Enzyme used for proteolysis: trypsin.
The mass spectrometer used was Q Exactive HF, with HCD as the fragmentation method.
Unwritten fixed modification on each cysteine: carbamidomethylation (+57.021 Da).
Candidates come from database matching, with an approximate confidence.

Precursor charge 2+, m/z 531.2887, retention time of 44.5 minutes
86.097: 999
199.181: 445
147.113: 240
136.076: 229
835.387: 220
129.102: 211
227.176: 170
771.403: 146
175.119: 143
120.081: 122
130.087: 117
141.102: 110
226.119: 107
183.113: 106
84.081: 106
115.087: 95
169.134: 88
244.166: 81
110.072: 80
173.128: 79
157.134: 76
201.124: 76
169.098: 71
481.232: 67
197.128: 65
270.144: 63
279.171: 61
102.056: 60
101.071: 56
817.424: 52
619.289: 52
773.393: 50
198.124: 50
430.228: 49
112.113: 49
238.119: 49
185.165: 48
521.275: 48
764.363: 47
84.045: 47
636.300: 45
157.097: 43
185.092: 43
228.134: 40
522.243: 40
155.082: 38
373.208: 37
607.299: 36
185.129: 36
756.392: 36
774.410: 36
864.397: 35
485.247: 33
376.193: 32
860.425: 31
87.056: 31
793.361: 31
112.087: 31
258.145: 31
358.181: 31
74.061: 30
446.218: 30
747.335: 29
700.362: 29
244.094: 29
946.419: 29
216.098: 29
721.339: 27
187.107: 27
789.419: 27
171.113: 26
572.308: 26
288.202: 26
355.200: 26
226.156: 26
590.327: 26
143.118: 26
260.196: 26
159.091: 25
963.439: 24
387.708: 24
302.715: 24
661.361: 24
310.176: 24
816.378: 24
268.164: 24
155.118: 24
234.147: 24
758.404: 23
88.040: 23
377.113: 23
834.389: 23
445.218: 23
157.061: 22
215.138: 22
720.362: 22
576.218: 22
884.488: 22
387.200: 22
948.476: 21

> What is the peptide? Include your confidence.
LLAQDNM[+15.9949]IK
Probability: 0.99
Other candidates: n/a

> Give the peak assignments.
86.097 = imm. L/I | 199.181 = a(2) | 147.113 = y(1) | 835.387 = y(7) | 129.102 = y(1)-H2O | 227.176 = b(2) | 771.403 = y(7)-CH4SO | 130.087 = y(1)-NH3 | 84.081 = imm. K-NH3 | 101.071 = imm. Q | 521.275 = y(4) | 764.363 = y(6) | 84.045 = imm. Q-NH3 | 636.300 = y(5) | 87.056 = imm. N | 747.335 = y(6)-NH3 | 700.362 = y(6)-CH4SO | 572.308 = y(5)-CH4SO | 260.196 = y(2) | 88.040 = imm. D | 377.113 = int. DNM[+15.9949] | 884.488 = y(8)-CH4SO | 948.476 = y(8)

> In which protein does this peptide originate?
ABC transporter domain-containing protein (pmp-1, Q18597, Caenorhabditis elegans), residues 439 to 447.